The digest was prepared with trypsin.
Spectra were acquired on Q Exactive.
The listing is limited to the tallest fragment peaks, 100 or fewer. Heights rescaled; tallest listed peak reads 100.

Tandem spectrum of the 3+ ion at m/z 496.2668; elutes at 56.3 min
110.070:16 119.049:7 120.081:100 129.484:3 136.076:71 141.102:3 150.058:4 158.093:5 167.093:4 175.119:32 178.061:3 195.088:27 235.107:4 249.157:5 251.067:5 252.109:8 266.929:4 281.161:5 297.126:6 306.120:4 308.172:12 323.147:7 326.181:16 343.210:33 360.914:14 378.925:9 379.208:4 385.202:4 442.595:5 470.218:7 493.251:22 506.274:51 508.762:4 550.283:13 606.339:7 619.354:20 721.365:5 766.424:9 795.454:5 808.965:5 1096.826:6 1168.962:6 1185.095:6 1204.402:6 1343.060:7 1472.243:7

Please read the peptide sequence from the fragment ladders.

The precursor has m/z 496.2668 and charge 3+, which gives a neutral mass of 1485.779 Da.

y ladder, read from the C-terminal end, beginning with water plus a proton (19.018):
y1 175.119: +156.101 = R
y3 343.210: +168.091 = a mass that would fit A + P
y4 506.274: +163.064 = Y
y5 619.354: +113.080 = L/I
y6 766.424: +147.070 = F
From the last y ion up to MH+: 720.36 = residues not identified by this step

b ladder (N-terminus first), start = proton (1.007):
b2 195.088: +194.081 = a mass that would fit G + H
b3 308.172: +113.084 = L/I
b4 379.208: +71.036 = A
b5 493.251: +114.043 = N
b6 606.339: +113.088 = L/I
b7 721.365: +115.026 = D

Sequence with mass gaps: [194.081 Da]LANLDFLY[168.091 Da]R. I and L are not distinguished.

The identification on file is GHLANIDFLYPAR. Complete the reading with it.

The gap of 194.081 is GH, calculated 194.080.
The gap of 168.091 is PA, calculated 168.090.
Whole peptide: calculated 1485.773 Da, measured 1485.779.

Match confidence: almost certain
What each peak is: 120.081 imm F, 136.076 imm Y, 506.274 y4, 343.210 y3, 175.119 y1, 195.088 b2, 493.251 b5, 619.354 y5, 110.070 imm H, 326.181 y3-NH3, 308.172 b3, 766.424 y6, 606.339 b6, 721.365 b7, 158.093 y1-NH3, 167.093 a2, 379.208 b4